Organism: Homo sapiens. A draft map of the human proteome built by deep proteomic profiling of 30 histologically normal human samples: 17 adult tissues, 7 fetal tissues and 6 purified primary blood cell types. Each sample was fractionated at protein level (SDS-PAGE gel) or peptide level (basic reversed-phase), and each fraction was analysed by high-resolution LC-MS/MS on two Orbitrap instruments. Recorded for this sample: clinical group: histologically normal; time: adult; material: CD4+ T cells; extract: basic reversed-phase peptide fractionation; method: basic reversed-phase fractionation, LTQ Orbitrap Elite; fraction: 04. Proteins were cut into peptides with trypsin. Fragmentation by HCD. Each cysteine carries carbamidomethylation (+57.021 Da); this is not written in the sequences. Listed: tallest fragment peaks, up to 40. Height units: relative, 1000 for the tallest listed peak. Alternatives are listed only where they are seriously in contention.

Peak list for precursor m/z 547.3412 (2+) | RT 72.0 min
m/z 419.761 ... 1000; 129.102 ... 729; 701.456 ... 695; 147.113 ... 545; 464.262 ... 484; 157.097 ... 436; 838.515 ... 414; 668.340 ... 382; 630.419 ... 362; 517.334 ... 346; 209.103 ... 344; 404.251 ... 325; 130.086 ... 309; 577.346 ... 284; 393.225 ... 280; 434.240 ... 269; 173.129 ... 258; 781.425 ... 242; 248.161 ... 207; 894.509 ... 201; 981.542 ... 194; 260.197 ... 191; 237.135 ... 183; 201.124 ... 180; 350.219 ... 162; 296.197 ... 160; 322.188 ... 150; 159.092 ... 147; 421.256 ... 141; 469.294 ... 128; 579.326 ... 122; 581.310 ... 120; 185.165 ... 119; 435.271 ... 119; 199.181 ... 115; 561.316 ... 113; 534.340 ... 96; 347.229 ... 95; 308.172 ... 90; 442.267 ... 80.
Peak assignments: 147.113: y1 +K, 260.197: y2 +L, 347.229: y3 +S, 404.251: y4 +G, 517.334: y5 +I, 630.419: y6 +I, 701.456: y7 +A, 838.515: y8 +H, 419.761: y8^2+, 469.294: y9^2+ +V, 157.097: b1 +[Carbamyl]-L, 393.225: b3 +VH, 464.262: b4 +A, 577.346: b5 +I, 130.086: y1-NH3, 129.102: a1, 173.129: internal SL-CO, 201.124: internal SL, 209.103: internal HA, 237.135: internal VH, 308.172: internal VHA, 322.188: internal HAI, 421.256: internal VHAI, 435.271: internal HAII
Ranked matches: {"[Carbamyl]-LVHAIIGSLK": "firm, 99%"}
Modifications: carbamylation on the N-terminus; Molecular formula: C50H88N14O13; Monoisotopic mass: 1092.6655 Da; Error: +2.1 ppm; Protein match: Mediator of RNA polymerase II transcription subunit 23 (MED23, Q9ULK4); Position in protein: 1026-1035; Organism: Homo sapiens